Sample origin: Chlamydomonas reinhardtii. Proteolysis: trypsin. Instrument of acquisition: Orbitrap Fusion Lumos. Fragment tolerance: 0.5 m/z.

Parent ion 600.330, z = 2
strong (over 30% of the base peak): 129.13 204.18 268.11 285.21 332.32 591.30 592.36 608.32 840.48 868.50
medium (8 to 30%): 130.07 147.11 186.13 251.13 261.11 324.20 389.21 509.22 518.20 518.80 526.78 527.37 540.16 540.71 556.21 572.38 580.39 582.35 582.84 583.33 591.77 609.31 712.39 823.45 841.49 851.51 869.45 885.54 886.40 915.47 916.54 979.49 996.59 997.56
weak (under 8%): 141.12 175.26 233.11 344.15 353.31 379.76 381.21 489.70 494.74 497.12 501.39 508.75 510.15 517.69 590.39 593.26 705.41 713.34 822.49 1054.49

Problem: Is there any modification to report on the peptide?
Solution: No.

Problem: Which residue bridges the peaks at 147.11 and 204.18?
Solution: Here the gap is 57.07, a match for glycine (G) with its residue mass of 57.02.

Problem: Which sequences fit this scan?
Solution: QRPPEPYKGK
Posterior probability: 98%

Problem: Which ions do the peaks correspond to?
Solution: 129.13: y1-18 | 147.11: y1 | 186.13: y2-18 | 204.18: y2 | 268.11: b2-17 | 285.21: b2 | 332.32: y3 | 527.37: b9^2 or y9-18^2 | 580.39: a5 | 590.39: b5-18 | 591.30: p-18^2 | 592.36: y5 | 593.26: y5 M+1 | 608.32: b5 | 609.31: b5 M+1 | 705.41: b6 | 851.51: b7-17 | 868.50: b7 | 869.45: b7 M+1 | 915.47: y8 | 916.54: y8 M+1 | 979.49: b8-17 | 996.59: b8 | 997.56: b8 M+1

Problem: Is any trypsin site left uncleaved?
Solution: Missed sites: 1, after K8.

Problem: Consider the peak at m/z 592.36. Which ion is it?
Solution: The signal at m/z 592.36 is annotated y5: the last 5 residues (PYKGK), charge 1+.